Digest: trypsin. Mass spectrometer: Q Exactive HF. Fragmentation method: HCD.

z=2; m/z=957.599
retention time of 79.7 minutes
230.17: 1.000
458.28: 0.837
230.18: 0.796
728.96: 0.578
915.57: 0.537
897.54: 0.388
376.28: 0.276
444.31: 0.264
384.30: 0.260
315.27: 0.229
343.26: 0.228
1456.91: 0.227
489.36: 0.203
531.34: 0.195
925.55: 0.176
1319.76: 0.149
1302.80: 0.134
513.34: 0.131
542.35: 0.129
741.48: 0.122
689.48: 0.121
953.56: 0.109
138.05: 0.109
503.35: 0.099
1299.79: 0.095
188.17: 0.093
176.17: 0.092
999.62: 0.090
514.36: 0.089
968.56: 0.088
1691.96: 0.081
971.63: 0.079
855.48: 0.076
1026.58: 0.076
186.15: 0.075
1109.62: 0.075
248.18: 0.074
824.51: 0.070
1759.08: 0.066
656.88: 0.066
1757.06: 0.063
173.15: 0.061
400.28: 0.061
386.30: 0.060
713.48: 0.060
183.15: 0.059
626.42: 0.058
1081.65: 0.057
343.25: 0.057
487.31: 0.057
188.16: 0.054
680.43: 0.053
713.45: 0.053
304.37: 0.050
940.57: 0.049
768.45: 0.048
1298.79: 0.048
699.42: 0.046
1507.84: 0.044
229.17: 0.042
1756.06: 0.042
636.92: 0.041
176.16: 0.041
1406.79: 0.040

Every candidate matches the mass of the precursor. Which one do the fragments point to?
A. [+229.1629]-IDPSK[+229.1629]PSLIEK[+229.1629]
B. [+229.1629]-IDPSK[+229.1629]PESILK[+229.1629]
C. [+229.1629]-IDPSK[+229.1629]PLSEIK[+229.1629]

(B)

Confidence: 99%
Peak labels: 230.17 is cleaved tag, 458.28 is b_2, 728.96 is y_9++, 915.57 is y_6, 376.28 is y_1, 1456.91 is y_9, 489.36 is y_2, 542.35 is internal PSK[+229.1629], 689.48 is y_4, 999.62 is b_5, 971.63 is a_5, 855.48 is internal PSK[+229.1629]PES, 656.88 is b_8++, 343.25 is b_1, 680.43 is y_8++, 768.45 is internal PSK[+229.1629]PE, 636.92 is y_7++